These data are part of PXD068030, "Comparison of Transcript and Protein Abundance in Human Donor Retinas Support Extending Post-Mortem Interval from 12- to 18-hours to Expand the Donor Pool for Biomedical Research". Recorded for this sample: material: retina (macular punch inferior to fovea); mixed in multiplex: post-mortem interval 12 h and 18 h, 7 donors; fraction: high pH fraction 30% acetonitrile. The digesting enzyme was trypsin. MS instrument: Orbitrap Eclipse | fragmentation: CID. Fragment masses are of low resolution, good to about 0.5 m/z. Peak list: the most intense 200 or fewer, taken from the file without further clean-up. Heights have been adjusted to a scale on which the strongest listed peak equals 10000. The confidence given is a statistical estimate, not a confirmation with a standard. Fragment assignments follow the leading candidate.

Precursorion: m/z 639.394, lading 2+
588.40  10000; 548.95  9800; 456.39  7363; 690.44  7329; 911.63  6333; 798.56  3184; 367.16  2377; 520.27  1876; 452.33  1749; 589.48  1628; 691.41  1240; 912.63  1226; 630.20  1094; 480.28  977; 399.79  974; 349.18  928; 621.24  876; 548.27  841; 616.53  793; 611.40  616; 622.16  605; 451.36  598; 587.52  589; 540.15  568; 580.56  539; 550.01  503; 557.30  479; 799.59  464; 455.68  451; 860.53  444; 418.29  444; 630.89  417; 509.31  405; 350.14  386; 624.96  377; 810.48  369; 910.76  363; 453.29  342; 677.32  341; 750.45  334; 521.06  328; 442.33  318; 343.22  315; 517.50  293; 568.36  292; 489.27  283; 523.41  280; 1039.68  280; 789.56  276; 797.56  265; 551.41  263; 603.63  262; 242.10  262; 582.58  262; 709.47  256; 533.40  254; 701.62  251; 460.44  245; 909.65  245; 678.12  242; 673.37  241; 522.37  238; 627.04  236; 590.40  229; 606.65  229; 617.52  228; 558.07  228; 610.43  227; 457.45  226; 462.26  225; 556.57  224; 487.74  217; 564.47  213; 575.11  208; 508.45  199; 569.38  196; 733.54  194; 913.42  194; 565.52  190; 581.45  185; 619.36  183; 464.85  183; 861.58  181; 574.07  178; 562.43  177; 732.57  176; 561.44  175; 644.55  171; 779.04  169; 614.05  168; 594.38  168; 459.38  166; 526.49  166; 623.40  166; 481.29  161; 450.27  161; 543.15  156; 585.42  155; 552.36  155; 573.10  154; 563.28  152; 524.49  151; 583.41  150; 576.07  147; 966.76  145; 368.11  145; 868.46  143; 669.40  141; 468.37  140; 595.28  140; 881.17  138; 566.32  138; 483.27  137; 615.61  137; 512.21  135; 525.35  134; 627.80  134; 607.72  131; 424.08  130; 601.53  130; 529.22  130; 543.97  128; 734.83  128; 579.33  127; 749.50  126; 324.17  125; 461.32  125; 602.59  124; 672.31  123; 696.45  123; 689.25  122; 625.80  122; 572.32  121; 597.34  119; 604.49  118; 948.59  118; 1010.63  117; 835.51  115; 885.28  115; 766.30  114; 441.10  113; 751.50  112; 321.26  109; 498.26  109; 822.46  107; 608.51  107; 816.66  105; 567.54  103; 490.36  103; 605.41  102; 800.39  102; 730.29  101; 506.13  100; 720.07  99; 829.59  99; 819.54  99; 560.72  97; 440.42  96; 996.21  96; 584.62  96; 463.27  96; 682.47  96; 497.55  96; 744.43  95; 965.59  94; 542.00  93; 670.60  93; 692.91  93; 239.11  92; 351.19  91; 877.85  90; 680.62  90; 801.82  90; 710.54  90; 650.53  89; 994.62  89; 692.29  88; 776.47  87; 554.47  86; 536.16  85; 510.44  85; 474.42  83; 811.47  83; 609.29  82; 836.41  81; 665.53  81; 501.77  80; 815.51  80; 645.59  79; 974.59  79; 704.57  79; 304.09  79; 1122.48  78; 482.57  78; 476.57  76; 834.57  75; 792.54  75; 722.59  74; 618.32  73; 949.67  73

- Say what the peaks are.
  367.16,y(3)
480.28,y(4)
690.44,y(6)
860.53,y(8)
418.29,b(1)
489.27,b(2)
588.40,b(3)
798.56,b(5)
911.63,b(6)
1039.68,b(7)
349.18,y(3)-18
462.26,y(4)-18
673.37,y(6)-17
630.20,precursor-18^2
368.11,y(3) iso1
463.27,y(4)-18 iso1
481.29,y(4) iso1
490.36,b(2) iso1
589.48,b(3) iso1
691.41,y(6) iso1
799.59,b(5) iso1
861.58,y(8) iso1
912.63,b(6) iso1

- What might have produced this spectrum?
  (+304.21)-IAVPLIQGY
Reliability: 99%

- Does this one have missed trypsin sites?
  Missed sites: 0.

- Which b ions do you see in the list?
  b1, b2, b3, b5, b6 and b7.

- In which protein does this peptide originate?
  Beta-galactosidase-1-like protein 2 (GLB1L2, Q8IW92), residues 470 to 478.

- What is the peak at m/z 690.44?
  m/z 690.44 is y(6): the last 6 residues (PLIQGY), charge 1+.